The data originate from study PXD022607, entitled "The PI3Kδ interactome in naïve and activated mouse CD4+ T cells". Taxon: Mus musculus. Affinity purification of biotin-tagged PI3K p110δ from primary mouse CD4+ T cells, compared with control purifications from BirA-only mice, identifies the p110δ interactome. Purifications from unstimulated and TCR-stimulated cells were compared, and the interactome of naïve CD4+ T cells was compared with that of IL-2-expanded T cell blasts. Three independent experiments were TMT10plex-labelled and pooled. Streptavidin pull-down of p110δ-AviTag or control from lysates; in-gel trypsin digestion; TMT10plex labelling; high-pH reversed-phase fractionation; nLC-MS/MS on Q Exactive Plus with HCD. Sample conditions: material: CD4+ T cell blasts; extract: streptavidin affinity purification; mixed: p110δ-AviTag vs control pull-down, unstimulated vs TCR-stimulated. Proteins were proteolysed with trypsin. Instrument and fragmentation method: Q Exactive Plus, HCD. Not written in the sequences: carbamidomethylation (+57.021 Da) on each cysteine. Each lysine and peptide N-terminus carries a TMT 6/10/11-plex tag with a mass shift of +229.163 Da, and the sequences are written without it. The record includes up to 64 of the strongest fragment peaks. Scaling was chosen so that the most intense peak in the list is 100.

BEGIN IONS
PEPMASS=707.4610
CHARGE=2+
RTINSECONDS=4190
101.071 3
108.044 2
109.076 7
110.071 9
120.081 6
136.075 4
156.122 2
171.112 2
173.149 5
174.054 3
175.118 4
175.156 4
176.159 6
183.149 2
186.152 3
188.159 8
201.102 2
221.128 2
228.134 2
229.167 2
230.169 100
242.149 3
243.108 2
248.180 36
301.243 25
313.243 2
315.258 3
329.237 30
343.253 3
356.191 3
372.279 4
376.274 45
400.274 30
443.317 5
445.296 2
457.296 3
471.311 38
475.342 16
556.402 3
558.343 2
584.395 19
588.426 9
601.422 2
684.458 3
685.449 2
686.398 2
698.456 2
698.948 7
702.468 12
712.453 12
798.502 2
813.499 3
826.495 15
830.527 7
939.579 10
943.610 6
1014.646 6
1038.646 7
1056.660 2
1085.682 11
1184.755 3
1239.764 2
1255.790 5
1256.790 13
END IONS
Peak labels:
mz,ion
376.274,y1 +K
475.342,y2 +V
588.426,y3 +L
702.468,y4 +N
830.527,y5 +Q
943.610,y6 +L
1014.646,y7 +A
1085.682,y8 +A
329.237,b1 +V
400.274,b2 +A
471.311,b3 +A
584.395,b4 +L
712.453,b5 +Q
826.495,b6 +N
939.579,b7 +L
1038.646,b8 +V
684.458,y4-18
685.449,y4-17
813.499,y5-17
301.243,a1
372.279,a2
443.317,a3
556.402,a4
798.502,a6
698.456,p-18(2+)
698.948,p-17(2+)
228.134,internal NL
242.149,internal LQ
243.108,internal QN
356.191,internal LQN
101.071,imm(Q)
230.169,intact tag
Proposed peptides:
1) VAALQNLVK 0.99
Formula: C59[13C]8H118N14[15N]2O16 | Theoretical neutral mass: 1412.9121 Da | Matched intensity: 74% | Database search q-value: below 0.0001 | From protein: Importin subunit beta-1 (Kpnb1, P70168) | Residues: 235-243 | Species: Mus musculus | Observed mass: 1412.907 Da | Order not fixed by the main ion series: none